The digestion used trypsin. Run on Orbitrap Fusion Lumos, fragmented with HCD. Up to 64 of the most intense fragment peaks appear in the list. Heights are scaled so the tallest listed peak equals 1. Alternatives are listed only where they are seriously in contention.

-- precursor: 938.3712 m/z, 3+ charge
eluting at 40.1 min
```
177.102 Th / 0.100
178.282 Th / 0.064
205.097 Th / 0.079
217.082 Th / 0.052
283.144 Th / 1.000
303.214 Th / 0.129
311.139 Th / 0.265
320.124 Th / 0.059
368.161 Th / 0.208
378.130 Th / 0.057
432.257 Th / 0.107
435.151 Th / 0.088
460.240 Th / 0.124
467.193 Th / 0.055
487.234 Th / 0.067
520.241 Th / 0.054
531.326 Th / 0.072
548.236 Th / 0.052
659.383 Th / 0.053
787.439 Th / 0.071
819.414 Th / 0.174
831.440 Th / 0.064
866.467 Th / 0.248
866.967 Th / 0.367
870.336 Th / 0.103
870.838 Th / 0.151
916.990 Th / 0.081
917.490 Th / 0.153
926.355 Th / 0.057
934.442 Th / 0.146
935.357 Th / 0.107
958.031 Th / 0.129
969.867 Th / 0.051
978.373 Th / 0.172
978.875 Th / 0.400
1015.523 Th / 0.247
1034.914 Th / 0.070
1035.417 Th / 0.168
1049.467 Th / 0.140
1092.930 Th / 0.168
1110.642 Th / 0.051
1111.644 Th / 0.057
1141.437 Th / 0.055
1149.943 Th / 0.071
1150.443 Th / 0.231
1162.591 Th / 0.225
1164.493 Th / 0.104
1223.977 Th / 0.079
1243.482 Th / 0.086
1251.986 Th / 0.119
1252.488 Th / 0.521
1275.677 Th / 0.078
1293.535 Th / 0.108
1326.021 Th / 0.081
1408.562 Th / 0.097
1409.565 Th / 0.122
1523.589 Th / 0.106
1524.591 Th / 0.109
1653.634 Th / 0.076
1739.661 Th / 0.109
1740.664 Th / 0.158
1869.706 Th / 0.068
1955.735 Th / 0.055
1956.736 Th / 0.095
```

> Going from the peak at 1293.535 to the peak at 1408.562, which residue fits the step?
The difference is 115.027, which corresponds to aspartate (D), residue mass 115.027.

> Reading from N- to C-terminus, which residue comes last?
Lysine (K)

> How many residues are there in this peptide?
23 amino acid residues.

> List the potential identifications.
YFGFDDLSESEDDEDDDC[Carbamidomethyl]QVERK
Estimated probability: 0.99

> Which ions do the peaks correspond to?
a2 = 283.144 | b2 = 311.139 | b3 = 368.161 | y6 = 819.414 | y16^2 = 978.373 | y17^2 isotope = 1035.417 | y14 isotope = 1740.664 | y14^2 isotope = 870.838 | y7 = 934.442 | y8 = 1049.467 | y2 = 303.214 | y11 isotope = 1409.565 | y21^2 = 1251.986 | y14 = 1739.661 | y12 isotope = 1524.591 | y10 = 1293.535 | y3 = 432.257 | y12 = 1523.589 | y9 = 1164.493 | y14^2 = 870.336 | internal-FG-CO = 177.102 | y11 = 1408.562 | y16 isotope = 1956.736 | internal-GFDD = 435.151 | y21-NH3^2 = 1243.482 | internal-FG = 205.097 | y4 = 531.326 | y19^2 = 1149.943 | y17^2 = 1034.914 | internal-GFD = 320.124 | internal-FDD = 378.130 | y16 = 1955.735 | y19-NH3^2 = 1141.437 | internal-FGFD = 467.193 | y5 = 659.383 | internal-SE = 217.082 | y16-NH3^2 = 969.867

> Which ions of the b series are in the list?
b2 and b3.

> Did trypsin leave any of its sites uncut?
1 (after R22).

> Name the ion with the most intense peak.
The ion a2 accounts for m/z 283.144: the first 2 residues (YF), charge 1+, minus CO.

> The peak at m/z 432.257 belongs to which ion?
For m/z 432.257, the assignment is y3: the last 3 residues (ERK), charge 1+.